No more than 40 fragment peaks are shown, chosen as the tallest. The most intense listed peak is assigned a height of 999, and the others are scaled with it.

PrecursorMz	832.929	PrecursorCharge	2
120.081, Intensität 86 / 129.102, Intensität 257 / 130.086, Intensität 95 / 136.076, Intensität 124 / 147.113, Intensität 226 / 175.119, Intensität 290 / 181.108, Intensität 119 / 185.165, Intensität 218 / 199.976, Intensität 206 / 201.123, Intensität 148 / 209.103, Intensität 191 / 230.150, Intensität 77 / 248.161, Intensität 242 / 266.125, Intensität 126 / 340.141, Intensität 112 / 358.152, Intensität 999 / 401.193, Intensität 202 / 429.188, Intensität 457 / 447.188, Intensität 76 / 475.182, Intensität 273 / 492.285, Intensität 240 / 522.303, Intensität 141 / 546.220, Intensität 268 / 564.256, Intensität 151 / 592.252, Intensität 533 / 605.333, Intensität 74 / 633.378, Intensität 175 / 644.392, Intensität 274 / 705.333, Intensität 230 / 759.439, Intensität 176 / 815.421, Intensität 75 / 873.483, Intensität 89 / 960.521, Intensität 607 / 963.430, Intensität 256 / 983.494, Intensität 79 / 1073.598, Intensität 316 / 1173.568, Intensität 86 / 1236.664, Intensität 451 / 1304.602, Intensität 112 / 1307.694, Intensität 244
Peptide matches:
- YGHAYISNGPIMLTK: 99%
Calculated monoisotopic mass: 1663.8392 Da | Matched intensity: 75% | Bond coverage: 11 of 14 | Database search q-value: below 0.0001 | Residues the ladder does not order: Y1-H3, P10-I11
Fragment annotation:
y1-H2O: 129.102
y1-NH3: 130.086
imm(Y): 136.076
y1: 147.113
internal HA-CO: 181.108
internal IS: 201.123
internal HA: 209.103
y2-H2O: 230.150
y2: 248.161
internal GHA: 266.125
b3-H2O: 340.141
b3: 358.152
a4: 401.193
b4: 429.188
y4: 492.285
a5: 564.256
b5: 592.252
b6: 705.333
y7: 759.439
y8: 873.483
y9: 960.521
b9: 963.430
y10: 1073.598
b11: 1173.568
y11: 1236.664
b12: 1304.602
y12: 1307.694

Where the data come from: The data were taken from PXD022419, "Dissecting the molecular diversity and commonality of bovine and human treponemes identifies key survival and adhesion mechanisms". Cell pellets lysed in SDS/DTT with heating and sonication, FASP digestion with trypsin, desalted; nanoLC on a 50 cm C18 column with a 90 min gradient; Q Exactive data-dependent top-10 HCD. The enzyme used for digestion was trypsin. Source instrument: Q Exactive.